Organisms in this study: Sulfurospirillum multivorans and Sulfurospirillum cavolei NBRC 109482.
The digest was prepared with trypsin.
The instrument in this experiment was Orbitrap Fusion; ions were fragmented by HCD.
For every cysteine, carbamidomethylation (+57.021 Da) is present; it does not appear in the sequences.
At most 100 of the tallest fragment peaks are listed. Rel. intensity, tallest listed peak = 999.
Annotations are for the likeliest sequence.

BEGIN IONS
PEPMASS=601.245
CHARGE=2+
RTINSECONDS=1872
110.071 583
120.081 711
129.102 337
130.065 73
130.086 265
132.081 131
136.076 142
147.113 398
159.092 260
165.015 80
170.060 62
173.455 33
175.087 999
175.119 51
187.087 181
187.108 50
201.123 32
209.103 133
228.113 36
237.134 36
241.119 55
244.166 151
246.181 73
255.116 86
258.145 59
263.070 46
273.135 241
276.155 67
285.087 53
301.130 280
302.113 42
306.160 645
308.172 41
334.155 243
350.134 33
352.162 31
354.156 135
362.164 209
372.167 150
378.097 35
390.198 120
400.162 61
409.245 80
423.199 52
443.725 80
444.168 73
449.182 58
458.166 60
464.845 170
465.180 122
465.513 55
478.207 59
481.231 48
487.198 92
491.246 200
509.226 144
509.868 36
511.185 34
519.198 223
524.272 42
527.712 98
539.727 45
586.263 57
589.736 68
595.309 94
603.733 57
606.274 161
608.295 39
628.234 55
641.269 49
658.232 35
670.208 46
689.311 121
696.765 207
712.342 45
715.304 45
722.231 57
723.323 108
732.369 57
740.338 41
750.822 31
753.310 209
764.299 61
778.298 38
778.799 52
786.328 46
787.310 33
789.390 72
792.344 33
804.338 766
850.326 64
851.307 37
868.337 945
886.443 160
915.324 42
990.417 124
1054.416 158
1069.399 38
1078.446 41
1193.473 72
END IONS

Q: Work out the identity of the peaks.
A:
ion	m/z
y1 +K	147.113
y2 +E	276.155
y3 +N	390.198
y4 +T	491.246
y5 +D	606.274
y6 +M(ox)	753.310
y7 +D	868.337
y8 +W	1054.416
y8 2+	527.712
b2 +FW	334.155
b3 +D	449.182
y1-H2O	129.102
y1-NH3	130.086
y2-H2O	258.145
y6-CH4SO	689.311
y7-CH4SO	804.338
y7-H2O	850.326
y7-NH3	851.307
y8-CH4SO	990.417
y8-NH3 2+	519.198
a2	306.160
int. DM(ox)D	378.097
immonium F	120.081
immonium W	159.092

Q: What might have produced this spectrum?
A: FWDM(ox)DTNEK 99%

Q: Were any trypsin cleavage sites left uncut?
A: No, none.

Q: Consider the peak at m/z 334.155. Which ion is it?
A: m/z 334.155: b2, the first 2 residues (FW), charge 1+.

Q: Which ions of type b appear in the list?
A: b2 and b3.